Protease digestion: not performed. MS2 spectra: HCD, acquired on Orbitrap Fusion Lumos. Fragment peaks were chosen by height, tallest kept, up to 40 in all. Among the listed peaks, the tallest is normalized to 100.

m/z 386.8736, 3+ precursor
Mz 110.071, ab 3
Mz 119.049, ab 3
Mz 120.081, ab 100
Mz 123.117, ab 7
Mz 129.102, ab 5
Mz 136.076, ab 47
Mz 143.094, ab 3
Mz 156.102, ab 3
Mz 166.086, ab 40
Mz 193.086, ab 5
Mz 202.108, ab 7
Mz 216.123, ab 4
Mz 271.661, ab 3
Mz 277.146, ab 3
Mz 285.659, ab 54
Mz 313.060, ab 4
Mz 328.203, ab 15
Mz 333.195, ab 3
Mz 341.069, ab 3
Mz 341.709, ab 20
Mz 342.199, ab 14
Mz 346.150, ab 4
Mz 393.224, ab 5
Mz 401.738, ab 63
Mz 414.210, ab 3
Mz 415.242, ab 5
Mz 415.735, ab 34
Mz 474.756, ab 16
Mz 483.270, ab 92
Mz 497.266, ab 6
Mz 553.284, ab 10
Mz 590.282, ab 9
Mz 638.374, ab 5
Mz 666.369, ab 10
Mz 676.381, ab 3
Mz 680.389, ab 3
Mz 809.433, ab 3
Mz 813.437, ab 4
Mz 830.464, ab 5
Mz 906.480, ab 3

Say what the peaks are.
120.081 -> F immonium, 136.076 -> Y immonium, 166.086 -> y1, 277.146 -> b5-NH3++, 285.659 -> b5++, 333.195 -> b6-H2O++, 342.199 -> b6++, 414.210 -> b4, 415.735 -> b7++, 497.266 -> b8++, 553.284 -> b5-NH3, 666.369 -> b6-NH3, 813.437 -> b7-NH3, 830.464 -> b7

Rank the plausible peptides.
REAGRIFYF
Confidence in the match: very high